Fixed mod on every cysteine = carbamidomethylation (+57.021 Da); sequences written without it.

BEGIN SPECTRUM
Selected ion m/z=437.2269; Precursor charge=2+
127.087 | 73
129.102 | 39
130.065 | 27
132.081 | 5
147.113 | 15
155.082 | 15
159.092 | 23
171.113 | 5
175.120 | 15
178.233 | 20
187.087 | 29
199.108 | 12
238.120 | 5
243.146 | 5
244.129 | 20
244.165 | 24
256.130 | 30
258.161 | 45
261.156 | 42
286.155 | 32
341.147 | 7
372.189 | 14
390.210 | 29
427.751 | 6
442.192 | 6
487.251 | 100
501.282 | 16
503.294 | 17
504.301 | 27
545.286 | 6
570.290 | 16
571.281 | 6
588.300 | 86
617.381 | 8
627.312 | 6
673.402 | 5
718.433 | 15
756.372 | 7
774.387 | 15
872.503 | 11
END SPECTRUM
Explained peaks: 147.113 is y1, 261.156 is y2, 487.251 is y4, 244.129 is y4++, 588.300 is y5, 286.155 is b2, 129.102 is y1-H2O, 243.146 is y2-H2O, 372.189 is y3-H2O, 570.290 is y5-H2O, 756.372 is y6-H2O, 258.161 is a2, 171.113 is int(TP-CO), 199.108 is int(TP), 341.147 is int(PEN), 442.192 is int(TPEN), 159.092 is imm(W)
Peptide candidates:
* VWTPENK (confidence 95%)
Modifications: none
Elemental formula: C40H60N10O12
Monoisotopic mass: 872.4392 Da
Error: +0.0 ppm
Explained intensity: 54%
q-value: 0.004

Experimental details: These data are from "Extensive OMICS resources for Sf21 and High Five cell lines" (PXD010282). The study covers Spodoptera frugiperda and Trichoplusia ni. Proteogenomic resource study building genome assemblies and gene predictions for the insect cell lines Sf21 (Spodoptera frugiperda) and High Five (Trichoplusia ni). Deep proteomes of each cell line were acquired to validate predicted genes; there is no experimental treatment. Sample details: strain: High Five; material: cells; extract: tryptic peptides, high pH reversed-phase prefractionated; method: MaxQuant Andromeda peak list, HCD FTMS. enzyme=trypsin. Where isotope peaks gave a fragment's charge, it was converted to its singly charged m/z.